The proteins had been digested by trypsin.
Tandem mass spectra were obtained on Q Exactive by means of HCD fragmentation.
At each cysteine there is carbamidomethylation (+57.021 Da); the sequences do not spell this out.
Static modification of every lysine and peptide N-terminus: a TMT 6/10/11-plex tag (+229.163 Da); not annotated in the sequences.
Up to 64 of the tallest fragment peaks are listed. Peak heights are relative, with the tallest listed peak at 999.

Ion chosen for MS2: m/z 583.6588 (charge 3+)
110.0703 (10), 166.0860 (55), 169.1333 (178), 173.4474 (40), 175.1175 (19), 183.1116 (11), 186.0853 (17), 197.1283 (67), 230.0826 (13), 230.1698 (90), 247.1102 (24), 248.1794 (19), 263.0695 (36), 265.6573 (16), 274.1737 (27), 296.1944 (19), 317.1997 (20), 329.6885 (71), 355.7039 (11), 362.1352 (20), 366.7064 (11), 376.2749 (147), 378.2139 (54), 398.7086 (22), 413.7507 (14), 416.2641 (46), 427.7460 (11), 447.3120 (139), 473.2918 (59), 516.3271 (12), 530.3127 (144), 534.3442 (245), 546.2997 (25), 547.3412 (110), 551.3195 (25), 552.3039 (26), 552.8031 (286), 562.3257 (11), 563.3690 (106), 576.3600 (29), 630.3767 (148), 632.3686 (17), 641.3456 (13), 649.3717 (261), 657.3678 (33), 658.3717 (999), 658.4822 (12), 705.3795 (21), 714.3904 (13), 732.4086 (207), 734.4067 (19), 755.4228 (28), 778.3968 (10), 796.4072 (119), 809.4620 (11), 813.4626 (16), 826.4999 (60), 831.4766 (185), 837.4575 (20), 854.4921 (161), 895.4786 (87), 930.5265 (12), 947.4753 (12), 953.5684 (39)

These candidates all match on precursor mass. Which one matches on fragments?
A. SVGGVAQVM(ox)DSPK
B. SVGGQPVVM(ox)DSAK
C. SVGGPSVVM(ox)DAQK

It is B, SVGGQPVVM(ox)DSAK.

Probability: 0.99
Fragment assignments: {"internal PV-CO": 169.1333, "internal GQ": 186.0853, "internal PV": 197.1283, "cleaved tag": 230.1698, "internal VM(ox)": 247.1102, "internal M(ox)D": 263.0695, "internal PVV": 296.1944, "b1": 317.1997, "internal VM(ox)D": 362.1352, "y5-CH4SO++": 366.7064, "y1": 376.2749, "y5++": 398.7086, "y2": 447.3120, "b3": 473.2918, "b4": 530.3127, "y3": 534.3442, "y8++": 546.2997, "parent-CH4SO+++": 562.3257, "a5": 630.3767, "b5-NH3": 641.3456, "y4": 649.3717, "b5": 658.3717, "y5-CH4SO": 732.4086, "b6": 755.4228, "y5-H2O": 778.3968, "y5": 796.4072, "a7": 826.4999, "y6-CH4SO": 831.4766, "b7-NH3": 837.4575, "b7": 854.4921, "y6": 895.4786, "b8": 953.5684}